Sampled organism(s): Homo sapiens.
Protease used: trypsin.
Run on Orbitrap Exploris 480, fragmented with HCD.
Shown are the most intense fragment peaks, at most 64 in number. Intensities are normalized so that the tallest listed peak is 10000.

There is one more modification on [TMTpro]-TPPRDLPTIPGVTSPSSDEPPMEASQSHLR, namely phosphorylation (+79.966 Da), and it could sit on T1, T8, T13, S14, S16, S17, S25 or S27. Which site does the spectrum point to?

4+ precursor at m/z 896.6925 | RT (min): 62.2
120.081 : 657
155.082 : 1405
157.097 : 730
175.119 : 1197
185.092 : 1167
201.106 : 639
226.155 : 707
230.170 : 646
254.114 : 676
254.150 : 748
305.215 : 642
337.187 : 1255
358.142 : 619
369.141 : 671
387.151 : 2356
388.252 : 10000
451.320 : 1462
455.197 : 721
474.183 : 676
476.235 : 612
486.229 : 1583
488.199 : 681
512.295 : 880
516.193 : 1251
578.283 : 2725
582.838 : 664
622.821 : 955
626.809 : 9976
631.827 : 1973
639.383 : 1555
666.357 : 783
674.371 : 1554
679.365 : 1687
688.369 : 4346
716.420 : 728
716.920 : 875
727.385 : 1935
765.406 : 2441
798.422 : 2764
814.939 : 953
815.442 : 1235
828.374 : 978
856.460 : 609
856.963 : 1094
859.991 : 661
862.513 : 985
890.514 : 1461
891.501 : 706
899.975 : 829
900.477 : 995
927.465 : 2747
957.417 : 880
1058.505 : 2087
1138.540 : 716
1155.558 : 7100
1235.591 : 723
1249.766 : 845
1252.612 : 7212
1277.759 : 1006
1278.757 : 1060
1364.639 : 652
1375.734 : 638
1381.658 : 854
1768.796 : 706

Placement on T1 fits b(5)^2 at 476.235 and b(1) at 486.229; placement on T8 does not. The site that agrees with b(8)^2 at 631.827, b(9)^2 at 688.369 and b(11)^2 at 765.406 is T1 and not T13. b(8)^2 at 631.827, b(9)^2 at 688.369 and b(11)^2 at 765.406: consistent with T1, not with S14. The modification is placed on T1, which gives [TMTpro]-T[Phospho]PPRDLPTIPGVTSPSSDEPPMEASQSHLR.

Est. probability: 99%
Peaks accounted for:
ion	m/z
PG internal	155.082
GV internal	157.097
y(1)	175.119
SP internal	185.092
PGV internal	254.150
cleaved tag	305.215
PME internal	358.142
PSSD internal	387.151
EPPM internal	455.197
b(5)^2	476.235
b(1)	486.229
y(4)	512.295
PSSDE internal	516.193
y(10)^2	578.283
b(8)-98^2	582.838
b(8)-18^2	622.821
y(11)^2	626.809
b(8)^2	631.827
b(9)-98^2	639.383
b(9)-18^2	679.365
b(9)^2	688.369
b(11)-98^2	716.420
b(11)-98^2 iso1	716.920
y(6)	727.385
b(11)^2	765.406
y(7)	798.422
b(12)^2	814.939
b(12)^2 iso1	815.442
b(13)-18^2	856.460
b(13)-18^2 iso1	856.963
b(14)-98^2	859.991
b(14)-18^2	899.975
b(14)-18^2 iso1	900.477
y(8)	927.465
y(9)	1058.505
y(10)-17	1138.540
y(10)	1155.558
y(11)-17	1235.591
y(11)	1252.612
b(9)-98	1277.759
b(9)-98 iso1	1278.757
y(12)-17	1364.639
b(9)	1375.734
y(12)	1381.658